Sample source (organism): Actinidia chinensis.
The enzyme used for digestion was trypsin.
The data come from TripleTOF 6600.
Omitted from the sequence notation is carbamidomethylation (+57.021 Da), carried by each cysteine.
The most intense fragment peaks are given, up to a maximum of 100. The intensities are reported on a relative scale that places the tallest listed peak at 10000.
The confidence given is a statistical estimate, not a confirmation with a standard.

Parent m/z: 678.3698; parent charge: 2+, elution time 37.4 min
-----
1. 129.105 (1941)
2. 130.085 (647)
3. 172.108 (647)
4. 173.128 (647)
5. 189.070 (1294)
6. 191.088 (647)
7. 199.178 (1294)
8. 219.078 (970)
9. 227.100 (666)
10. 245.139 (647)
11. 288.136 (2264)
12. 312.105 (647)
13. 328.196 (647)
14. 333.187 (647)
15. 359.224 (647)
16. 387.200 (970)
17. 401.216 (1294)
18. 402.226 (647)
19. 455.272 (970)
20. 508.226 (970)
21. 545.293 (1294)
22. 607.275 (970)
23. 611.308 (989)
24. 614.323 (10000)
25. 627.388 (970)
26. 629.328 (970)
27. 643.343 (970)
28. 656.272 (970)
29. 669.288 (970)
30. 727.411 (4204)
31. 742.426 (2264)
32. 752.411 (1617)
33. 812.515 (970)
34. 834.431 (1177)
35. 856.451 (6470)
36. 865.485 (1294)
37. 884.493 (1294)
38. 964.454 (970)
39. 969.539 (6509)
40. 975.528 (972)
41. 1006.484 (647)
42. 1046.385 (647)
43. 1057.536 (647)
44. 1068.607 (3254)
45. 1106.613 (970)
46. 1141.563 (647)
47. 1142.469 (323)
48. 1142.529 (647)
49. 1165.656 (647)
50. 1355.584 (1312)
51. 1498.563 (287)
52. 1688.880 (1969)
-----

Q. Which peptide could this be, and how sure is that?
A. MGVVLELPDGGLR, high, 99%

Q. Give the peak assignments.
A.
614.323,y6
727.411,y7
856.451,y8
969.539,y9
1068.607,y10
189.070,b2
288.136,b3
387.200,b4
629.328,b6
742.426,b7
328.196,y3-NH3

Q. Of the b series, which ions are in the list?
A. b2, b3, b4, b6 and b7.

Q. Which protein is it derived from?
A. Calcium-transporting ATPase (CEY00_Acc05981, A0A2R6RKZ6), residues 563 to 575.

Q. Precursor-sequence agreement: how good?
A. Calculation gives m/z 678.3712, hence an error of -2.1 ppm.

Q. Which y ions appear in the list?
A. y6, y7, y8, y9 and y10.